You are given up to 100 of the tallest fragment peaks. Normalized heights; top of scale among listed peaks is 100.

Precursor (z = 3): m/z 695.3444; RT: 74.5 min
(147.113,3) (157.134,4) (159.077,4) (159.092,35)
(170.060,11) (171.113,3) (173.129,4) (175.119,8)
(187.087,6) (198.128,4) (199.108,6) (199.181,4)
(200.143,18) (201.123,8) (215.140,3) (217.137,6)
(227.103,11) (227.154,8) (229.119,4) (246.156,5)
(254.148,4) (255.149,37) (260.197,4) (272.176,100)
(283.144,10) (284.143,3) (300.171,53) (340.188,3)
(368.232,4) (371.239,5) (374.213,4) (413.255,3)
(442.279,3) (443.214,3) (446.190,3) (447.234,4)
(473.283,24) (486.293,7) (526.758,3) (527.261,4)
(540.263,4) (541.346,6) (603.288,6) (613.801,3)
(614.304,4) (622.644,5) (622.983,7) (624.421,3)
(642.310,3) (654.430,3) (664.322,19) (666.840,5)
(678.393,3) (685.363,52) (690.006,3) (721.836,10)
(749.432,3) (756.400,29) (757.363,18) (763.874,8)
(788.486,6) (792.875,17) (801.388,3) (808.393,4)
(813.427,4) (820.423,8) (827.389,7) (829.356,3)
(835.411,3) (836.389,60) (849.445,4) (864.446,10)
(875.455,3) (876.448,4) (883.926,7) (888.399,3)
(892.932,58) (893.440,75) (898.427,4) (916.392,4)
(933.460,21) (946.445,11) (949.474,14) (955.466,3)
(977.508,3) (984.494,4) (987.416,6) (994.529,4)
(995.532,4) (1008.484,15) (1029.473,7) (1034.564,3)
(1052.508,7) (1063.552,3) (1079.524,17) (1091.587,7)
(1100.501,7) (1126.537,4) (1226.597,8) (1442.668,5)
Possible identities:
  WLISAADTFADHAPDVQAR | 99%
Modifications: none; Chemical formula: C93H138N26O29; Theoretical neutral mass: 2083.0123 Da; Precursor error: -0.4 ppm; Share of listed intensity explained: 63%; Backbone bonds with an ion: 16 of 18; Protein: Uncharacterized protein (Pden_2758, A1B5P8); Location: 136-154; Residues whose order the peaks leave open: P14-D15
Fragment annotation: y1 175.12, y2 246.16, y3 374.21, y4 473.28, y6 685.36, y7 756.40, y8^2 447.23, y9 1008.48, y10 1079.52, y10^2 540.26, y11 1226.60, y11^2 613.80, y12^2 664.32, y13 1442.67, y13^2 721.84, y15^2 792.88, y16^2 836.39, y17^2 892.93, y18^2 949.47, b2 300.17, b3 413.26, b18^2 955.47, y8-H2O 875.46, y16-H2O^2 827.39, y17-H2O^2 883.93, b18-H2O^2 946.45, a2 272.18, SA internal 159.08, IS-CO internal 173.13, IS internal 201.12, imm(W) 159.09, y11^2 isotope 614.30, y17^2 isotope 893.44

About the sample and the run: Source organism: Paracoccus denitrificans SD1. Sample conditions: material: cells. Protease: trypsin. Recorded with HCD fragmentation (instrument: Orbitrap Exploris 480).